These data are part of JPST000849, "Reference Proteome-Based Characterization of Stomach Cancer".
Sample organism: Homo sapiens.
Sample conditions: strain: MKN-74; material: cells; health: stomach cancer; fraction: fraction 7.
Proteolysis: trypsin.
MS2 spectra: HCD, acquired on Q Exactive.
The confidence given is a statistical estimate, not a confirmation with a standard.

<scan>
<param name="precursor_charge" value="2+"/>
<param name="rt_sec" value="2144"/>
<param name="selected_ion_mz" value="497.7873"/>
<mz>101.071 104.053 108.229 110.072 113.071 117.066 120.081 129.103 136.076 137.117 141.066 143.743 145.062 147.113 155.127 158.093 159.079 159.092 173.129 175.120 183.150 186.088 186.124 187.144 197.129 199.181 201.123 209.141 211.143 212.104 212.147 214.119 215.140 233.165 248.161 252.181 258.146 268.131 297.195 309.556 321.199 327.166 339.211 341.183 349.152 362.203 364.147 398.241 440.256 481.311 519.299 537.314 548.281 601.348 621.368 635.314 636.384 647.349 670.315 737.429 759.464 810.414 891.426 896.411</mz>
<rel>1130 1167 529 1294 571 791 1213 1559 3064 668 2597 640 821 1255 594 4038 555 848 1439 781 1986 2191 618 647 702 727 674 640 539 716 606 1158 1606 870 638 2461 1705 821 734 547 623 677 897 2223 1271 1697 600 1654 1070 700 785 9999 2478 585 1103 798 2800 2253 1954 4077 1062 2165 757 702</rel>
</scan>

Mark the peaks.
y_1+	155.127
y_2+	252.181
y_3+	339.211
y_4+	440.256
y_5+	537.314
y_6+	636.384
y_7+	737.429
b_2+	145.062
b_3+	258.146
y_1-H2O+	137.117
y_3-H2O+	321.199
y_5-H2O+	519.299
b_4-H2O+	341.183
a_2+	117.066

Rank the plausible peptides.
SGLTVPTSPK[+8.0142] - 99%

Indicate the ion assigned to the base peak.
The ion at m/z 537.314 is y_5+, corresponding to the last 5 residues (PTSPK), charge 1+.

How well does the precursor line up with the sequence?
The mass error is +1.4 ppm, as the calculated m/z is 497.7866.

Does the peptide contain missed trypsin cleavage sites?
No missed sites.